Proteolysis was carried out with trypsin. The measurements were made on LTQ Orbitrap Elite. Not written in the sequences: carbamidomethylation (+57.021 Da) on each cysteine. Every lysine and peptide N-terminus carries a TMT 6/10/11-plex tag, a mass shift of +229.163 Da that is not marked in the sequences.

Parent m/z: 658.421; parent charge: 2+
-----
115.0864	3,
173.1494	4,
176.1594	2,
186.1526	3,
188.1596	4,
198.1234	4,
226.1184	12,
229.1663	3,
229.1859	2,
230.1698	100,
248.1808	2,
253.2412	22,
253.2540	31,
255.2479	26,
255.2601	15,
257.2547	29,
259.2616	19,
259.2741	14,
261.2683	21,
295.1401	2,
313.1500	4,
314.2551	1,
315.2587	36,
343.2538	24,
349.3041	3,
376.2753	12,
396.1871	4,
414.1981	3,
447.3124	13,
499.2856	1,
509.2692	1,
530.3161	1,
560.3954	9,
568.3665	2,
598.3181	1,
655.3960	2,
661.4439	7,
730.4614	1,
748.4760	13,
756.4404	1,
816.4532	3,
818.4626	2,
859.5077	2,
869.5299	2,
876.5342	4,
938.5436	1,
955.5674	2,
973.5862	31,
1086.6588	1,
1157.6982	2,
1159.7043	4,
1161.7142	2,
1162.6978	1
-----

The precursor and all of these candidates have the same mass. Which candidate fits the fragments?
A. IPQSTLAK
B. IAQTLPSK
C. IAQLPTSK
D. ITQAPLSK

Best fit: A

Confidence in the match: 0.99
Ion assignments: cleaved tag (230.1698), a1 (315.2587), y7 (973.5862), b1 (343.2538), y5 (748.4760), y2 (447.3124), y1 (376.2753), y3 (560.3954), y4 (661.4439), y6 (876.5342), internal PQS (313.1500), internal PQST (414.1981), y7-H2O (955.5674), y6-NH3 (859.5077), b3 (568.3665), b6 (869.5299), b4 (655.3960), internal PQS-H2O (295.1401), b5 (756.4404), internal PQSTLA (598.3181), y5-H2O (730.4614)